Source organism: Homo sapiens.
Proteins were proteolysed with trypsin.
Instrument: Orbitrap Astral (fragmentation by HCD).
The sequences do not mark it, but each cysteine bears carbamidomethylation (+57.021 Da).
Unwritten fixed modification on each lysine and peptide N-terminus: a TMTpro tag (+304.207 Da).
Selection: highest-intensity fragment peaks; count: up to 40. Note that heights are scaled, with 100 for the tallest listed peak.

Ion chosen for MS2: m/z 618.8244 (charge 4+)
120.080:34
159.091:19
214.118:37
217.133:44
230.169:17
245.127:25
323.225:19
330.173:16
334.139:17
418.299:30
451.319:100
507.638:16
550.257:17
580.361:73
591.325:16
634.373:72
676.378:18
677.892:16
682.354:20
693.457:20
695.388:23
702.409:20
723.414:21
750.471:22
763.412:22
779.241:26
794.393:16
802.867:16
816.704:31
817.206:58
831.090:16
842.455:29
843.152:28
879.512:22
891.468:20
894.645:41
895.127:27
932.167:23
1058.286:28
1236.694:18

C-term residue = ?
Lysine [K].

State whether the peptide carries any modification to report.
The answer is no.

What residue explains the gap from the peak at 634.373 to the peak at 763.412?
With a residue mass of 129.043, glutamate (E) matches the gap of 129.039.

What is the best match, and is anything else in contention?
LTDEQGEGSQPFEGLEK
How sure: near certain

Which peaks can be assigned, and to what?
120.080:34 F immonium
159.091:19 unassigned
214.118:37 unassigned
217.133:44 unassigned
230.169:17 unassigned
245.127:25 unassigned
323.225:19 unassigned
330.173:16 unassigned
334.139:17 int. FEG
418.299:30 b1
451.319:100 y1
507.638:16 unassigned
550.257:17 unassigned
580.361:73 y2
591.325:16 unassigned
634.373:72 b3
676.378:18 unassigned
677.892:16 unassigned
682.354:20 unassigned
693.457:20 y3
695.388:23 unassigned
702.409:20 unassigned
723.414:21 unassigned
750.471:22 y4
763.412:22 b4
779.241:26 unassigned
794.393:16 unassigned
802.867:16 unassigned
816.704:31 unassigned
817.206:58 unassigned
831.090:16 unassigned
842.455:29 unassigned
843.152:28 unassigned
879.512:22 y5
891.468:20 b5
894.645:41 unassigned
895.127:27 unassigned
932.167:23 unassigned
1058.286:28 unassigned
1236.694:18 unassigned

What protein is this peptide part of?
Autophagy-related protein 2 homolog B (ATG2B, Q96BY7), residues 136 to 152.

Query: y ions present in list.
y1, y2, y3, y4 and y5.